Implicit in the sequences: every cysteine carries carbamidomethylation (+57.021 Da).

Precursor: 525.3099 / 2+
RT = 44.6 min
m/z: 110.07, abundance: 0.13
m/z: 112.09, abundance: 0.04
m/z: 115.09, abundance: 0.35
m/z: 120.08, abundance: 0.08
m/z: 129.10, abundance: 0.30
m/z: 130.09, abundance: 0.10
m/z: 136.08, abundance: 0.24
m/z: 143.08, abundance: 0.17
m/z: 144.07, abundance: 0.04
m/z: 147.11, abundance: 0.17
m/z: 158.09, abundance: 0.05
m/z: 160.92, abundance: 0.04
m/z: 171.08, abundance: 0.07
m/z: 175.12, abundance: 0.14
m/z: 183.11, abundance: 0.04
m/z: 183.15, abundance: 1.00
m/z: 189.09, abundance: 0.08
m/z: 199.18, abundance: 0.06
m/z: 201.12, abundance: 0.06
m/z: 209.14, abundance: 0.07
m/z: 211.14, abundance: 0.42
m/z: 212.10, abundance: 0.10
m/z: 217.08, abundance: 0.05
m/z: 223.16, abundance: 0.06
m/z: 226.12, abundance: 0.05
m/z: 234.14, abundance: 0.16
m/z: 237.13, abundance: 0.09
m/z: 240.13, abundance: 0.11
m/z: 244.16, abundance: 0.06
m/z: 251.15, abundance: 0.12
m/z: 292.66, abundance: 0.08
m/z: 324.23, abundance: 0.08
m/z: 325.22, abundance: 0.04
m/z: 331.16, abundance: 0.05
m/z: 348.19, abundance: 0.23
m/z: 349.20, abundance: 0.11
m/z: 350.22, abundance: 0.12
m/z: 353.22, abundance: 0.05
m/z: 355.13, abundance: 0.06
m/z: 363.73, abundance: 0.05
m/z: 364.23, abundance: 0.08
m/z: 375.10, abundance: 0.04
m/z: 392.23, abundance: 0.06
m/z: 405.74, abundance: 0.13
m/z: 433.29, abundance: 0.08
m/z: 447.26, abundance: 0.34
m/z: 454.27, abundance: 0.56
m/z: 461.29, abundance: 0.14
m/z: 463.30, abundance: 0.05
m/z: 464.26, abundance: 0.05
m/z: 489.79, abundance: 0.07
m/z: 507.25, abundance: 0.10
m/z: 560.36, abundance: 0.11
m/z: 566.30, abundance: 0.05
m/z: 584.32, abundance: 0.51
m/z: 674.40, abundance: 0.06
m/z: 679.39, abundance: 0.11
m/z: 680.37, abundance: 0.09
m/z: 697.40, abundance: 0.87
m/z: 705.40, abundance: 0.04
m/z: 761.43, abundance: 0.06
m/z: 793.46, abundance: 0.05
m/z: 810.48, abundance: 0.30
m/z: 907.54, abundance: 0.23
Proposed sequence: AAPILHVNSK, probability 0.99
Modifications: none | Monoisotopic mass: 1048.6029 Da | Mass error: +2.2 ppm | Intensity explained: 82% | Bond coverage: 9 of 9 | From protein: Glutathione hydrolase 5 proenzyme (GGT5, P36269) | Position in protein: 518-527 | Observed mass: 1048.605 Da | Order taken from the database: none
Peak assignments:
110.07  imm. H
115.09  a2
129.10  y1-H2O
130.09  y1-NH3
143.08  b2
147.11  y1
183.15  int. PI-CO
209.14  int. HV-CO
211.14  int. PI
223.16  int. LH-CO
234.14  y2
237.13  int. HV
240.13  b3
251.15  int. LH
292.66  y5++
324.23  int. PIL
325.22  a4
331.16  y3-NH3
348.19  y3
349.20  y6++
350.22  int. LHV
353.22  b4
364.23  int. ILH
405.74  y7++
447.26  y4
454.27  y8++
461.29  int. PILH
463.30  int. ILHV
464.26  int. LHVN
489.79  y9++
560.36  int. PILHV
566.30  y5-H2O
584.32  y5
674.40  int. PILHVN
679.39  y6-H2O
680.37  y6-NH3
697.40  y6
793.46  y7-NH3
810.48  y7
907.54  y8

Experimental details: Source organism: Homo sapiens. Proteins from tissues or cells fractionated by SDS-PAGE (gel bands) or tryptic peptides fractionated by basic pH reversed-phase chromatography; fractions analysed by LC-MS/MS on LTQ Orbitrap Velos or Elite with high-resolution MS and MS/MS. Sample conditions: clinical group: histologically normal; time: adult; material: pancreas; extract: basic reversed-phase peptide fractionation; method: basic reversed-phase fractionation, LTQ Orbitrap Elite; fraction: 19. Fragmentation = HCD.